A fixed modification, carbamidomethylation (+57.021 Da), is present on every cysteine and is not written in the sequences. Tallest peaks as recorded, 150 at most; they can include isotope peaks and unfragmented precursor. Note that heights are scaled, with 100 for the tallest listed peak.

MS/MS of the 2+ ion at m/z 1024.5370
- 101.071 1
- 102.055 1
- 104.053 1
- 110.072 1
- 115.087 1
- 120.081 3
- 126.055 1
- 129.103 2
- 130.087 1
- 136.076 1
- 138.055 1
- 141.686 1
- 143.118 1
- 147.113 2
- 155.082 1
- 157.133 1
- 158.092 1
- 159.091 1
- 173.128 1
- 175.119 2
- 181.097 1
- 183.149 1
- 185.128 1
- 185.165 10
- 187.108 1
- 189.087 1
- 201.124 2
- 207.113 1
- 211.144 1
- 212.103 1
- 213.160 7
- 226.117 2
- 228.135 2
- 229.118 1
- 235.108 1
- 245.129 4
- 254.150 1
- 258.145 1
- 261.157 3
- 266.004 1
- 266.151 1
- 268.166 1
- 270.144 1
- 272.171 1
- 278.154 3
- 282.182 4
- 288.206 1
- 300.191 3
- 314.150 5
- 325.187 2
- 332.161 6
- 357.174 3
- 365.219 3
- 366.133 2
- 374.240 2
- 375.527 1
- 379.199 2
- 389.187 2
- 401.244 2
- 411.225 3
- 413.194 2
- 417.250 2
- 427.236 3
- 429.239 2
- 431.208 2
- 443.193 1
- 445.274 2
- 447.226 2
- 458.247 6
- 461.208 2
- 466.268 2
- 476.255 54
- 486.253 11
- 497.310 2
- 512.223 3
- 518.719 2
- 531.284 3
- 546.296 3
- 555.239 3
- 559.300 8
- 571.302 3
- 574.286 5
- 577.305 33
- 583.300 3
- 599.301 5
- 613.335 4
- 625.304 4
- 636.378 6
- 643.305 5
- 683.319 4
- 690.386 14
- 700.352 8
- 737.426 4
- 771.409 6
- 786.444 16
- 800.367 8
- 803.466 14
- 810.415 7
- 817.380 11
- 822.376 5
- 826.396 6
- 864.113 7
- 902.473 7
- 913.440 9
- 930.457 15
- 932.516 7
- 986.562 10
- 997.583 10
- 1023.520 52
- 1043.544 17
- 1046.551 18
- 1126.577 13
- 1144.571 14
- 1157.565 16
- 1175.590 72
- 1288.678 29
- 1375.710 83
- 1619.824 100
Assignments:
147.11 y1 +K
278.15 y2 +M
379.20 y3 +T
476.26 y4 +P
577.31 y5 +T
690.39 y6 +L
803.47 y7 +L
932.52 y8 +E
1046.55 y9 +N
1175.59 y10 +E
1288.68 y11 +I
1375.71 y12 +S
1619.82 y14 +PF
810.42 y14^2
213.16 b2 +LV
300.19 b3 +S
429.24 b4 +E
129.10 y1-H2O
130.09 y1-NH3
458.25 y4-H2O
559.30 y5-H2O
786.44 y7-NH3
1157.57 y10-H2O
282.18 b3-H2O
411.23 b4-H2O
185.17 a2
173.13 int(SI-CO)
187.11 int(VS)
201.12 int(SI)
207.11 int(FS-CO)
235.11 int(FS)
245.13 int(PF)
314.15 int(PFS-H2O)
332.16 int(PFS)
357.17 int(IEN)
574.29 int(PFSIE)
102.06 imm(E)
104.05 imm(M)
120.08 imm(F)
First choice: LVSEPFSIENELLTPTMK
Chance of being right: 99%
Modified residues: none | Formula: C92H150N20O30S | Calculated mass: 2047.0547 Da | Mass error: +2.3 ppm | Share of listed intensity explained: 63% | Bond coverage: 15 of 17 | Protein match: Long-chain fatty acid CoA ligase, putative (BN1205_103635, V4YTZ2) | Organism: Toxoplasma gondii | Observed mass: 2047.059 Da | Residues the ladder does not order: L1-V2, P5-F6

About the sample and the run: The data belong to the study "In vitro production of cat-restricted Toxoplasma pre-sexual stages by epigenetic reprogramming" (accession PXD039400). Species in the dataset: Homo sapiens and Toxoplasma gondii RH. Sample details: strain: RH AP2XII-1 mAID / AP2XI-2 mAID; material: infected human foreskin fibroblast cells; genotype: AP2XII-1 and AP2XI-2 conditional double knockdown (auxin-inducible degron); treatment: indole-3-acetic acid (AP2 depletion); time: 48 h; medium: DMEM with 10% fetal bovine serum. The protease used was trypsin. The mass spectrometer was Q Exactive HF.